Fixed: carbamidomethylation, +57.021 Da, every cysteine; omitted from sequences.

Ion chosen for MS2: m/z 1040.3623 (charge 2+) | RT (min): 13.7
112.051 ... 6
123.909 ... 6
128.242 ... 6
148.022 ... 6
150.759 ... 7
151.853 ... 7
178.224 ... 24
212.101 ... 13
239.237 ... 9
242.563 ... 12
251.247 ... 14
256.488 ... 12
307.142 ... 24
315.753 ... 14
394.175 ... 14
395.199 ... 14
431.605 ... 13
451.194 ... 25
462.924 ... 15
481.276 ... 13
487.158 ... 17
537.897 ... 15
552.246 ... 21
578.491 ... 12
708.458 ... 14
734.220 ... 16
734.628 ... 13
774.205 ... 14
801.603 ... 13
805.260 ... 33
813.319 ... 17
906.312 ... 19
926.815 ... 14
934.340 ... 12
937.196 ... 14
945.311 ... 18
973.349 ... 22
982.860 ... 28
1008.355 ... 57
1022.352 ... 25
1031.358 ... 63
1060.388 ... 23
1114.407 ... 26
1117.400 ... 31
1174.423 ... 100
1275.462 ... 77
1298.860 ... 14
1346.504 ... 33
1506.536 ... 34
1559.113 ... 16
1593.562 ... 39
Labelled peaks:
307.142 → y2
394.175 → y3
451.194 → y4
552.246 → y5
813.319 → y7
973.349 → y8
1060.388 → y9
1117.400 → y10
1174.423 → y11
1275.462 → y12
1346.504 → y13
1506.536 → y14
1593.562 → y15
982.860 → y18²⁺
487.158 → b4
734.220 → b6
805.260 → b7
906.312 → b8
945.311 → b9-H2O
1031.358 → prec-H2O²⁺
212.101 → internal PN
Suggested sequence: DPNCSCATGGSCTCTGSCK
Estimated confidence: fairly high
Runners-up: none close
Modifications: only the fixed ones | Molecular formula: C74H122N26O34S5 | Monoisotopic mass: 2078.7220 Da | Explained intensity: 60% | Backbone bonds with an ion: 14 of 18 | Stretches of unproven order: P2-C4, T13-C14, C18-K19

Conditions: Sample details: run type: standard. Tandem mass spectra were obtained by HCD. Source: synthetic peptides.